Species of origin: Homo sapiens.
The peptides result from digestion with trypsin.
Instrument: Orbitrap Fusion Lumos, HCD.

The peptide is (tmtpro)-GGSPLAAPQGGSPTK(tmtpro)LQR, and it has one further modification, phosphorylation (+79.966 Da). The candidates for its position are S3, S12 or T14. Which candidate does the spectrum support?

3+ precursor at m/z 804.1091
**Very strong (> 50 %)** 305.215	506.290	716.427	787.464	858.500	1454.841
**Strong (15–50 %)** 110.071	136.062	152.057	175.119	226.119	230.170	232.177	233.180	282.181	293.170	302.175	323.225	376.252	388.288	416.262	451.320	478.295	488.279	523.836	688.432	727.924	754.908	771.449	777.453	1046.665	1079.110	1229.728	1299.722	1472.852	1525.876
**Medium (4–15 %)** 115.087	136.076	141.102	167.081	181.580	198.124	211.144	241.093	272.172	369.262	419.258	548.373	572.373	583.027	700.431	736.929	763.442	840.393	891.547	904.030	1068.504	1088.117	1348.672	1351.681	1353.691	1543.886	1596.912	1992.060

The site is S12, that is, (tmtpro)-GGSPLAAPQGGS(ph)PTK(tmtpro)LQR. S12, not T14, is consistent with y6^2 at 523.836 and y6 at 1046.665. Evidence: b3 at 506.290, b6 at 787.464 and b7 at 858.500. Fits S12. Does not fit S3.

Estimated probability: 99%
Peak identities: y1 175.119; y3 416.262; y6 1046.665; y6^2 523.836; y16 1992.060; b2 419.258; b3 506.290; b5 716.427; b6 787.464; b7 858.500; y9-98 1229.728; y11-98 1454.841; y11-98^2 727.924; y12-98 1525.876; y12-98^2 763.442; y13-98 1596.912; y15-98^2 904.030; b3-18 488.279; a3 478.295; a5 688.432; precursor-98^3 771.449; int PQ-28 198.124; int PL 211.144; int PQ 226.119; int PLA 282.181; tag ion 305.215